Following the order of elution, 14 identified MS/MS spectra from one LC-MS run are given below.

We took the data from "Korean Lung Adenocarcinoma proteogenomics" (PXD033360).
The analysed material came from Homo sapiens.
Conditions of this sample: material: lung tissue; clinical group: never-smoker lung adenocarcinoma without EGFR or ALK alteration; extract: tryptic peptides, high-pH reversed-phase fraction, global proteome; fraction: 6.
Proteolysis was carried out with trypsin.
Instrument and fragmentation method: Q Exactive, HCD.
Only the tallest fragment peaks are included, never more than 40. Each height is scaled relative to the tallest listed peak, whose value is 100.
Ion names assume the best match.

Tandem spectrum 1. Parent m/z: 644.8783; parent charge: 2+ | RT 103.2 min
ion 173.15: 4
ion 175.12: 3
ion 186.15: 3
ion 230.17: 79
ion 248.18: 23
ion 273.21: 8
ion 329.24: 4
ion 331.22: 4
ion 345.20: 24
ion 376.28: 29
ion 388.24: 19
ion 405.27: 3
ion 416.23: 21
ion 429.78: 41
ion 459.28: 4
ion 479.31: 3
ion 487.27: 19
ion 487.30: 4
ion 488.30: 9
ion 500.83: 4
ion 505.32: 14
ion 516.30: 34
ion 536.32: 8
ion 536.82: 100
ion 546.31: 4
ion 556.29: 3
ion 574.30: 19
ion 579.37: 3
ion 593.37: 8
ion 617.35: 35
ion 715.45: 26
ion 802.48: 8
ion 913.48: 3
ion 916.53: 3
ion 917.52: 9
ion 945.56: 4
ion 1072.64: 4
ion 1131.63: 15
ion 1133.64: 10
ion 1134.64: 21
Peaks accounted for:
230.17 → whole tag
345.20 → b1
376.28 → y1
388.24 → a2
416.23 → b2
459.28 → a3
487.27 → b3
487.30 → y2-H2O
505.32 → y2
546.31 → a4
556.29 → b4-H2O
574.30 → b4
715.45 → y4
802.48 → y5
913.48 → b7
Interpretation: [TMT6plex]-DAASPLEK[TMT6plex], 0.99
Modifications: a TMT 6/10/11-plex tag on the N-terminus and a TMT 6/10/11-plex tag on K8
Error: -1.5 ppm
Specificity: one end was not made by the enzyme

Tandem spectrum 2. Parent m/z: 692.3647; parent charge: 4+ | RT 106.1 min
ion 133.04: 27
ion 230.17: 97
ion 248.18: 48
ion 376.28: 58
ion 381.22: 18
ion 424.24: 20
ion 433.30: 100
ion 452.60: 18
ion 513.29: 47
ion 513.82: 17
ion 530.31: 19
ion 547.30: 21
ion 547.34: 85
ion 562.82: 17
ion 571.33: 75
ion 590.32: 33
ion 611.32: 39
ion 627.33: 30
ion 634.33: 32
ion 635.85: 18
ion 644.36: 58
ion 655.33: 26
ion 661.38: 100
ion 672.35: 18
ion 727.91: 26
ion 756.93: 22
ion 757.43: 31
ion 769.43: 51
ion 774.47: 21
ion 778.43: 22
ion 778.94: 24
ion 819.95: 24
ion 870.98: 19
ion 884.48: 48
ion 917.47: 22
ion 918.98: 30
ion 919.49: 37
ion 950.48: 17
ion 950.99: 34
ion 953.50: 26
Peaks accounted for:
133.04 → imm(C(cam))
230.17 → whole tag
376.28 → y1
381.22 → b7+++
424.24 → b8+++
433.30 → y2
513.82 → b6++
530.31 → y3-NH3
547.34 → y3
562.82 → b7-NH3++
571.33 → b7++
611.32 → b13+++
627.33 → b8-NH3++
635.85 → b8++
644.36 → y4-NH3
661.38 → y4
727.91 → b10++
757.43 → y5-NH3
769.43 → b11-H2O++
774.47 → y5
778.43 → b11++
778.94 → b11++ isotope
917.47 → y6-NH3
Interpretation: [TMT6plex]-IIREREDEIATM[Oxidation]EC[Carbamidomethyl]INNGK[TMT6plex] with an M+1 precursor, 0.99
Modifications: a TMT 6/10/11-plex tag on the N-terminus, oxidation on M12, carbamidomethylation on C14 and a TMT 6/10/11-plex tag on K19

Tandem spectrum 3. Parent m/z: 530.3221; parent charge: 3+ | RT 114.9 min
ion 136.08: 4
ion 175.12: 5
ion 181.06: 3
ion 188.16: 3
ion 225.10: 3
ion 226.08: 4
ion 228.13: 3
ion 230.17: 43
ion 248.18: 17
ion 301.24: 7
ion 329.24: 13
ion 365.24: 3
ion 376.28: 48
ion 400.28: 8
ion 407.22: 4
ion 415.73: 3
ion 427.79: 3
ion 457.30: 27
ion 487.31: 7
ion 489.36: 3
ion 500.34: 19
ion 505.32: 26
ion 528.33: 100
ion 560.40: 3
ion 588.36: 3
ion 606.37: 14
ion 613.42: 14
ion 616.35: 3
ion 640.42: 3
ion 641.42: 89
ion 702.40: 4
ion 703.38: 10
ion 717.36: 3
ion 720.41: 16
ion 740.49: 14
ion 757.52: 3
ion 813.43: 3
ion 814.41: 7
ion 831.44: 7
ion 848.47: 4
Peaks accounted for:
228.13 → int. VQ
230.17 → whole tag
301.24 → a1
329.24 → b1
376.28 → y1
400.28 → b2
415.73 → y5-H2O++
457.30 → b3
487.31 → y2-H2O
500.34 → a4
505.32 → y2
528.33 → b4
588.36 → y3-H2O
606.37 → y3
613.42 → a5
641.42 → b5
702.40 → y4-H2O
703.38 → y4-NH3
720.41 → y4
740.49 → b6
831.44 → y5-NH3
848.47 → y5
Interpretation: [TMT6plex]-VAGALVQNTEK[TMT6plex] with an M+1 precursor, 0.99
Modifications: a TMT 6/10/11-plex tag on the N-terminus and a TMT 6/10/11-plex tag on K11

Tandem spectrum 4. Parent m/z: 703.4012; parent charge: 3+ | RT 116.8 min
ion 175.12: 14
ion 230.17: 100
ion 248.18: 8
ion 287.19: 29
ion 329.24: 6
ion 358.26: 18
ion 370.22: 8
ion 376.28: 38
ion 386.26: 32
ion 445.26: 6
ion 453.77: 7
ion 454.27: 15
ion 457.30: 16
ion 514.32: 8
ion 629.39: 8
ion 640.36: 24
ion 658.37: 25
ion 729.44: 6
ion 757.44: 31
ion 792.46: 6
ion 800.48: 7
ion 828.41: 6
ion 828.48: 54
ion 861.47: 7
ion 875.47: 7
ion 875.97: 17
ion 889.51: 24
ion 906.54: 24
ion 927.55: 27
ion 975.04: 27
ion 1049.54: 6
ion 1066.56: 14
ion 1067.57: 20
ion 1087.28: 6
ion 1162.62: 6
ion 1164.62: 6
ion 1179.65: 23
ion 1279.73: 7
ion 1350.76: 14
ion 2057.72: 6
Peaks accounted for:
230.17 → whole tag
287.19 → b1
358.26 → a2
376.28 → y1
386.26 → b2
445.26 → y5-NH3++
453.77 → y5++
454.27 → y5++ isotope
457.30 → b3
514.32 → b4
629.39 → y3-NH3
640.36 → b6-H2O
658.37 → b6
729.44 → a7
757.44 → b7
792.46 → y4-NH3
800.48 → a8
828.48 → b8
889.51 → y5-NH3
906.54 → y5
927.55 → b9
1049.54 → y6-NH3
1066.56 → y6
1067.57 → y6 isotope
1162.62 → y7-NH3
1179.65 → y7
Interpretation: [TMT6plex]-GVAGGSVAVLC[Carbamidomethyl]PYNRK[TMT6plex] with an M+2 precursor, 0.99
Modifications: a TMT 6/10/11-plex tag on the N-terminus, carbamidomethylation on C11 and a TMT 6/10/11-plex tag on K16

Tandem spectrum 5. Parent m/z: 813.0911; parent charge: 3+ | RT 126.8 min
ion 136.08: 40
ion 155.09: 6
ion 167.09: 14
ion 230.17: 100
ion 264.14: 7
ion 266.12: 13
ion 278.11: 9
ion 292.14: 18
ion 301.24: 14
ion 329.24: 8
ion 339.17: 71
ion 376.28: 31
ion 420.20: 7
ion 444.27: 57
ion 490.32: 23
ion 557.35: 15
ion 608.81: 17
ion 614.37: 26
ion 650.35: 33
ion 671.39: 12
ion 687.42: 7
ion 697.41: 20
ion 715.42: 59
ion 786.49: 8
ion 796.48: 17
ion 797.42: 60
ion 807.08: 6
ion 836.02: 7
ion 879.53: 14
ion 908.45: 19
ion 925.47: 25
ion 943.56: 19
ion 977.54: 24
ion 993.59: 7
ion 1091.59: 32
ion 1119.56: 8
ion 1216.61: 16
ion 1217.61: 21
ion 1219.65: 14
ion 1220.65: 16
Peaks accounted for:
136.08 → imm(Y)
230.17 → whole tag
266.12 → int. HQ
278.11 → int. YN
292.14 → int. PGH
301.24 → a1
329.24 → b1
376.28 → y1
420.20 → int. QPGH
444.27 → b2
490.32 → y2
557.35 → b3
608.81 → y8++
614.37 → b4
650.35 → y3
687.42 → a5
697.41 → b5-H2O
715.42 → b5
796.48 → b6-H2O
797.42 → y4
908.45 → y5-NH3
925.47 → y5
977.54 → b7
1091.59 → b8
1119.56 → y7
1216.61 → y8
1217.61 → y8 isotope
1219.65 → b9
1220.65 → b9 isotope
Interpretation: [TMT6plex]-VDLGTVYNQPGHQFC[Carbamidomethyl]NK[TMT6plex] with an M+2 precursor, 0.99
Modifications: a TMT 6/10/11-plex tag on the N-terminus, carbamidomethylation on C15 and a TMT 6/10/11-plex tag on K17

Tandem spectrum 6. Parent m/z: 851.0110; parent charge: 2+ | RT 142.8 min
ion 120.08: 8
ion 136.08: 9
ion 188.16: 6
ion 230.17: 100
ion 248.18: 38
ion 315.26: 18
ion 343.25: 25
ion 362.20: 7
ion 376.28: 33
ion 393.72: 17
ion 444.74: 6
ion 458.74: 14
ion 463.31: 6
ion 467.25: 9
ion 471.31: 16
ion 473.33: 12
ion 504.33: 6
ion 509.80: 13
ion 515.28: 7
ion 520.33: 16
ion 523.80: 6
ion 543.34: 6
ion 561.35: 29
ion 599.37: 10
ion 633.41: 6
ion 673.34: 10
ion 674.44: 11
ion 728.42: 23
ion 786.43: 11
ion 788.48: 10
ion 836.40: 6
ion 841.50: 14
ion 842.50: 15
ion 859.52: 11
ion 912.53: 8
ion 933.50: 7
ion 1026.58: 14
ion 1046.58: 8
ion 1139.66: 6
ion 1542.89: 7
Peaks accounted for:
230.17 → whole tag
315.26 → a1
343.25 → b1
376.28 → y1
471.31 → b2
504.33 → y2
561.35 → y3
599.37 → b3
674.44 → y4
728.42 → b4
788.48 → y5
841.50 → b5
842.50 → y6-NH3
859.52 → y6
912.53 → b6
1026.58 → b7
1139.66 → b8
Interpretation: [TMT6plex]-LQQELANIGQK[TMT6plex] with an M+1 precursor, 0.99
Modifications: a TMT 6/10/11-plex tag on the N-terminus and a TMT 6/10/11-plex tag on K11

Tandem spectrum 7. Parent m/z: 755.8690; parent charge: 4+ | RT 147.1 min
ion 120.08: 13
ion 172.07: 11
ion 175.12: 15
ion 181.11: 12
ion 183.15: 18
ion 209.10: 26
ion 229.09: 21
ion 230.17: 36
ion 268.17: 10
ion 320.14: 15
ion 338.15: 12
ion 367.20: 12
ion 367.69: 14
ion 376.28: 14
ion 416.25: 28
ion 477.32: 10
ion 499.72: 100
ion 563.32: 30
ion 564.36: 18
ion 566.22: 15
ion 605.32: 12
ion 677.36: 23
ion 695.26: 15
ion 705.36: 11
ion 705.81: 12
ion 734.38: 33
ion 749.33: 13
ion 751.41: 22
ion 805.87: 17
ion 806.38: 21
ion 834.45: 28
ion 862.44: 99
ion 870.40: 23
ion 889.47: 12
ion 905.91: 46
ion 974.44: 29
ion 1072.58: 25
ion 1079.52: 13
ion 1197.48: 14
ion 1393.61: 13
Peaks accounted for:
120.08 → imm(F)
172.07 → int. NG
175.12 → y1
181.11 → int. HA-CO
209.10 → int. HA
230.17 → whole tag
320.14 → int. HAE-H2O
338.15 → int. HAE
416.25 → b1
499.72 → y7++
563.32 → b2
566.22 → y4
605.32 → b8++
677.36 → b3
695.26 → y5
705.36 → b10++
705.81 → y11++
734.38 → b4
749.33 → y12++
805.87 → y13++
806.38 → y13++ isotope
834.45 → a5
862.44 → b5
870.40 → y14++
905.91 → y15++
974.44 → y16++
1072.58 → b7
1079.52 → y18++
1197.48 → y9-NH3
1393.61 → y11-NH3
Interpretation: [TMT6plex]-WFNGQPIHAELSPVTDFREAC[Carbamidomethyl]C[Carbamidomethyl]R with an M+1 precursor, 0.99
Modifications: a TMT 6/10/11-plex tag on the N-terminus, carbamidomethylation on C21 and carbamidomethylation on C22

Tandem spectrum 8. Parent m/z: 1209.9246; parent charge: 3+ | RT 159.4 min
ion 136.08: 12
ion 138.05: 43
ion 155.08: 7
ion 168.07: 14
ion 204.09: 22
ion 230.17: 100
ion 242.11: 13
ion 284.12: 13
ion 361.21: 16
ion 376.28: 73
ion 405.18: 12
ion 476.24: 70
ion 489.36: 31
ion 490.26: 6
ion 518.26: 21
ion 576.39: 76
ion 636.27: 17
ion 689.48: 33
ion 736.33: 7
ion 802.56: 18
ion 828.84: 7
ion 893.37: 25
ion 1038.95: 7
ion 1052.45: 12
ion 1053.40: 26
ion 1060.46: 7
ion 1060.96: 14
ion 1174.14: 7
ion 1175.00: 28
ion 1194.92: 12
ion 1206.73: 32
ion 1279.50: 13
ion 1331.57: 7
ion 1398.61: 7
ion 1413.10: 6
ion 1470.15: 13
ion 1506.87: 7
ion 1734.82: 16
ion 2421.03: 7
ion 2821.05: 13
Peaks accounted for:
136.08 → imm(Y)
155.08 → int. PG
230.17 → whole tag
242.11 → int. PGS
284.12 → int. PEG
361.21 → b1
376.28 → y1
405.18 → int. PGSY
476.24 → b2
489.36 → y2
518.26 → int. PGSYL
576.39 → y3
636.27 → b3
689.48 → y4
802.56 → y5
893.37 → b5
1053.40 → b6
1060.46 → b15++
1060.96 → b15++ isotope
1206.73 → y9
1279.50 → b8
Interpretation: [TMT6plex]-MDC[Carbamidomethyl]QEC[Carbamidomethyl]PEGYRVTYTPMAPGSYLISIK[TMT6plex] with an M+3 precursor, 0.99
Modifications: a TMT 6/10/11-plex tag on the N-terminus, carbamidomethylation on C3, carbamidomethylation on C6 and a TMT 6/10/11-plex tag on K27

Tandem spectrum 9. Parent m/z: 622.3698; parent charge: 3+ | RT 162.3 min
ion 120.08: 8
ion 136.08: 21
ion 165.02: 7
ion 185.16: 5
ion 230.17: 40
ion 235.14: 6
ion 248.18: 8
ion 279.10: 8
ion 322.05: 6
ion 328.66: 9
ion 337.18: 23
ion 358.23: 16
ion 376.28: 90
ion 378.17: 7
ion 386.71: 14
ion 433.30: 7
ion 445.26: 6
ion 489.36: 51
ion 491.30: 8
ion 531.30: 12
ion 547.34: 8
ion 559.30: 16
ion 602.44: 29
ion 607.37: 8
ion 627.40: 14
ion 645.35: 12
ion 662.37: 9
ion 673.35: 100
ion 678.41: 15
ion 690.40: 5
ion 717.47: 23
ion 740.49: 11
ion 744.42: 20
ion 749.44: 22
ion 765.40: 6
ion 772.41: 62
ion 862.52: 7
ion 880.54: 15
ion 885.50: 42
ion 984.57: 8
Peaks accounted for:
136.08 → imm(Y)
230.17 → whole tag
279.10 → int. YD
358.23 → b1
376.28 → y1
378.17 → int. VYD
445.26 → b2
489.36 → y2
559.30 → b3
602.44 → y3
645.35 → a4
673.35 → b4
717.47 → y4
744.42 → a5
772.41 → b5
862.52 → y5-H2O
880.54 → y5
885.50 → b6
984.57 → b7
Interpretation: [TMT6plex]-QSNNVLVYDLLK[TMT6plex] with an M+1 precursor, 0.99
Modifications: a TMT 6/10/11-plex tag on the N-terminus and a TMT 6/10/11-plex tag on K12

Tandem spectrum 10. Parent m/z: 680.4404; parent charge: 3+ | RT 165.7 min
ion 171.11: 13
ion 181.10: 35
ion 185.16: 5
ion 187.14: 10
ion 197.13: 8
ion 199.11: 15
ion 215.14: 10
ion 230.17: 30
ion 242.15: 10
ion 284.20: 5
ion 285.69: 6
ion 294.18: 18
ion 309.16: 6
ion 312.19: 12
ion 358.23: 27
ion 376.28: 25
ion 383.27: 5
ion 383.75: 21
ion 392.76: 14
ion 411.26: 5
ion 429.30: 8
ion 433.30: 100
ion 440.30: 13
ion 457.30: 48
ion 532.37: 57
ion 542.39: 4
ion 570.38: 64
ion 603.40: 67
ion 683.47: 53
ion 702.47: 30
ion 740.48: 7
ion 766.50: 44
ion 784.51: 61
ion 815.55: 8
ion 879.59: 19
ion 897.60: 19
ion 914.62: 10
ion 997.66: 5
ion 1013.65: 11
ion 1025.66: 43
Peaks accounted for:
171.11 → int. VA
181.10 → int. PT-H2O
187.14 → int. LT-CO
197.13 → int. LT-H2O
199.11 → int. PT
215.14 → int. LT
230.17 → whole tag
242.15 → int. LQ
284.20 → int. LVA
294.18 → int. PTL-H2O
312.19 → int. PTL
358.23 → b1
376.28 → y1
383.27 → int. LVAV
411.26 → int. PTLV
429.30 → a2
433.30 → y2
457.30 → b2
532.37 → y3
542.39 → a3
570.38 → b3
603.40 → y4
683.47 → b4
702.47 → y5
766.50 → b5-H2O
784.51 → b5
815.55 → y6
879.59 → b6-H2O
897.60 → b6
997.66 → a7
1013.65 → y8
1025.66 → b7
Interpretation: [TMT6plex]-QVILTLQPTLVAVGK[TMT6plex] with an M+1 precursor, 0.99
Modifications: a TMT 6/10/11-plex tag on the N-terminus and a TMT 6/10/11-plex tag on K15

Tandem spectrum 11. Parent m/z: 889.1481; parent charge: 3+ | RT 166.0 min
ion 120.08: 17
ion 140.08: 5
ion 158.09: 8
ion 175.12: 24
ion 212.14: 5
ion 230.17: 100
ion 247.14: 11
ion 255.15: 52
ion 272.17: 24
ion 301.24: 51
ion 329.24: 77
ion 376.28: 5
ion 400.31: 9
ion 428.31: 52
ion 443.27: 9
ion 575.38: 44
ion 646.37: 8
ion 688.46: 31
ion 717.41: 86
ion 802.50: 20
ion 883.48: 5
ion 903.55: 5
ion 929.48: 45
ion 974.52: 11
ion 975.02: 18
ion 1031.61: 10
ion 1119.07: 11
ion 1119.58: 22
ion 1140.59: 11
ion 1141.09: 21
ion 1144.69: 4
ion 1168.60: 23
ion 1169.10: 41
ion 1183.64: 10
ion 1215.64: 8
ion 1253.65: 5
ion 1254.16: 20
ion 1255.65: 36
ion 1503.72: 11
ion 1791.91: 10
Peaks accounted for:
120.08 → imm(F)
158.09 → y1-NH3
175.12 → y1
230.17 → whole tag
247.14 → int. VF
255.15 → y2-NH3
272.17 → y2
301.24 → a1
329.24 → b1
400.31 → a2
428.31 → b2
575.38 → b3
646.37 → y6
688.46 → b4
717.41 → y7
802.50 → b5
903.55 → b6
929.48 → y9
974.52 → b14++
975.02 → b14++ isotope
1031.61 → b7
1119.07 → y19++
1119.58 → y19++ isotope
1140.59 → b18++
1141.09 → b18++ isotope
1144.69 → b8
1168.60 → y20++
1169.10 → y20++ isotope
1215.64 → y11-NH3
1503.72 → y13-NH3
Interpretation: [TMT6plex]-VVFLNTQLC[Carbamidomethyl]QFRPDAFGGLPR with an M+1 precursor, 0.99
Modifications: a TMT 6/10/11-plex tag on the N-terminus and carbamidomethylation on C9

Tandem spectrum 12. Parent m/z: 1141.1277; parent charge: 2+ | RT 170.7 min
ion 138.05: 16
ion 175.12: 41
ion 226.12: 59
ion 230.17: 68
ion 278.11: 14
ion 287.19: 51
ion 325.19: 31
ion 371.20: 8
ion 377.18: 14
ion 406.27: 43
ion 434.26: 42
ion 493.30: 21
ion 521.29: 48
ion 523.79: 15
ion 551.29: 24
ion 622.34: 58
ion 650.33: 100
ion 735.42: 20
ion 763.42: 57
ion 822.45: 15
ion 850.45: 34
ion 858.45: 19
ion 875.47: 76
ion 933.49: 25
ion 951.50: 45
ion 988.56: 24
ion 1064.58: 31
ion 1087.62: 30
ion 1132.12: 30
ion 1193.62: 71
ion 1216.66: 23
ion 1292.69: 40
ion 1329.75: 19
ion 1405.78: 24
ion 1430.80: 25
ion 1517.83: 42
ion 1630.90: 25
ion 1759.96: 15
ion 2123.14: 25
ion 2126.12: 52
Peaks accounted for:
175.12 → y1
226.12 → int. PQ
230.17 → whole tag
278.11 → int. YN
287.19 → b1
325.19 → int. PQV
371.20 → y3-NH3
377.18 → int. VYN
406.27 → a2
434.26 → b2
493.30 → a3
521.29 → b3
551.29 → y4
622.34 → a4
650.33 → b4
735.42 → a5
763.42 → b5
822.45 → a6
850.45 → b6
858.45 → y7-NH3
875.47 → y7
933.49 → b7-H2O
951.50 → b7
988.56 → y8
1064.58 → b8
1087.62 → y9
1132.12 → precursor-NH3++
1193.62 → b9
1216.66 → y10
1292.69 → b10
1329.75 → y11
1405.78 → b11
1430.80 → y12
1517.83 → y13
1759.96 → y15
Interpretation: [TMT6plex]-GFSELSTLEVLPQVYNVR with an M+1 precursor, 0.99
Modifications: a TMT 6/10/11-plex tag on the N-terminus

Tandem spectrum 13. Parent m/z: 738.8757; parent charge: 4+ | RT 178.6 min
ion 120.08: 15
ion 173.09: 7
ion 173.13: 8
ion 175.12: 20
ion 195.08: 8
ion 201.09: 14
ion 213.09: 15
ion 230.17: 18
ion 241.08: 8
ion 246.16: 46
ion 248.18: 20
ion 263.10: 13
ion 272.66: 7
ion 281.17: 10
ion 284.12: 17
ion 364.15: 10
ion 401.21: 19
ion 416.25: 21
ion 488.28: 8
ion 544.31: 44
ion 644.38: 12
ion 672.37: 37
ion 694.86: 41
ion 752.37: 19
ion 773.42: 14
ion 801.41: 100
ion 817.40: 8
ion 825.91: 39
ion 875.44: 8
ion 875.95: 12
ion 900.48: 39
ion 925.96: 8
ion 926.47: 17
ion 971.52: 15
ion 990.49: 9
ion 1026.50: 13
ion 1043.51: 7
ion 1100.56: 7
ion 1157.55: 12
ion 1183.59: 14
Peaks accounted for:
120.08 → imm(F)
173.09 → int. AE-CO
175.12 → y1
201.09 → int. AE
230.17 → whole tag
246.16 → y2
263.10 → int. FD
364.15 → int. FDT
416.25 → b1
488.28 → y4
544.31 → b2
644.38 → y5
672.37 → b3
694.86 → y12++
752.37 → y13++
773.42 → a4
801.41 → b4
817.40 → y14-NH3++
825.91 → y14++
875.44 → y15++
875.95 → y15++ isotope
900.48 → b5
925.96 → y16++
926.47 → y16++ isotope
971.52 → b6
990.49 → y17++
1043.51 → y9-NH3
1100.56 → b7
1157.55 → y10-NH3
1183.59 → b8-H2O
Interpretation: [TMT6plex]-WQQEVAETVFDTINAETDRLEAR with an M+2 precursor, 0.99
Modifications: a TMT 6/10/11-plex tag on the N-terminus

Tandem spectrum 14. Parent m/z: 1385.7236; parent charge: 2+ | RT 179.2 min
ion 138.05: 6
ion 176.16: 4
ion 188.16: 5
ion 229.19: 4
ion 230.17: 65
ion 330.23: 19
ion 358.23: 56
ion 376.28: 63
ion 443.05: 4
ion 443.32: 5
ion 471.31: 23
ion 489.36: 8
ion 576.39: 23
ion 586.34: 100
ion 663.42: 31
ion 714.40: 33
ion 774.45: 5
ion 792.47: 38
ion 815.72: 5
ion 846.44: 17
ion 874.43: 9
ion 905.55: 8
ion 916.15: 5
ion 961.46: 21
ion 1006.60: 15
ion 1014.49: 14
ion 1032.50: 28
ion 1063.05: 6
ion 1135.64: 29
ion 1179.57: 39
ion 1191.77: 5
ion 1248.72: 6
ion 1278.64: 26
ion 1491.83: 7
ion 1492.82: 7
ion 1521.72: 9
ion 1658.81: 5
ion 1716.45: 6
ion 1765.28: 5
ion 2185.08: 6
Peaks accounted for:
230.17 → whole tag
330.23 → a1
358.23 → b1
376.28 → y1
443.32 → a2
471.31 → b2
489.36 → y2
576.39 → y3
586.34 → b3
663.42 → y4
714.40 → b4
774.45 → y5-H2O
792.47 → y5
846.44 → a5
874.43 → b5
905.55 → y6
961.46 → b6
1006.60 → y7
1014.49 → b7-H2O
1032.50 → b7
1135.64 → y8
1179.57 → b8
1248.72 → y9
1278.64 → b9
1521.72 → b11
Interpretation: [TMT6plex]-QLDQC[Carbamidomethyl]SAFVNEIETIESSLK[TMT6plex] with an M+1 precursor, 0.99
Modifications: a TMT 6/10/11-plex tag on the N-terminus, carbamidomethylation on C5 and a TMT 6/10/11-plex tag on K20